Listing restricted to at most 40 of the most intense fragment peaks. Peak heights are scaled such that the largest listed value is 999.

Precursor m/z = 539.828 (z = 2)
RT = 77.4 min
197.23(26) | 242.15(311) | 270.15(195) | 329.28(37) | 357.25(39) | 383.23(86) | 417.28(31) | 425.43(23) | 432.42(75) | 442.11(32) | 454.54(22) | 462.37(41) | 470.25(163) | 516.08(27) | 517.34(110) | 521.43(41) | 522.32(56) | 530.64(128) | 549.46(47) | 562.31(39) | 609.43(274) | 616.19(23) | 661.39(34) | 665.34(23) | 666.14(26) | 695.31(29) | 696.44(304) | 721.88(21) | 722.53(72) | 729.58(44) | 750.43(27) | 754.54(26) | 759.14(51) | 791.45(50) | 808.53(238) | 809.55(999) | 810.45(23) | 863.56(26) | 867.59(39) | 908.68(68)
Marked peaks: y2 +DK[+8.0142] (270.15); y3 +L (383.23); y5 +II (609.43); b4 (470.25); b6 +II (696.44); b7 +L (809.55); b7-H2O (791.45); p-H2O^2+ (530.64); b7 isotope (810.45)
Match: K[+8.0142]ADFIILDK[+8.0142]
Reliability: 0.70

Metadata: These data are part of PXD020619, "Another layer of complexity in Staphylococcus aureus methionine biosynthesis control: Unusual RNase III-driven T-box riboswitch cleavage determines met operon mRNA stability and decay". The sample originates from Staphylococcus aureus subsp. aureus str. Newman. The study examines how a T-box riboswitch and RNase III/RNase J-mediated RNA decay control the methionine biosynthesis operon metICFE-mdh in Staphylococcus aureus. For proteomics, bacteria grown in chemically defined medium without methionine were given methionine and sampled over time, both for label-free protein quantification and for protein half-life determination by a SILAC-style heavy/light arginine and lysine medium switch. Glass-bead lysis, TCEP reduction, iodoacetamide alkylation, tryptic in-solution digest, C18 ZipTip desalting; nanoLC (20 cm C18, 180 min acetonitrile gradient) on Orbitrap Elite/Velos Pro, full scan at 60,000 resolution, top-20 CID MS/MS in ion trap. The protein sample was treated with trypsin for digestion. Dissociation method: CID. Fragment m/z values are accurate only to about 0.5.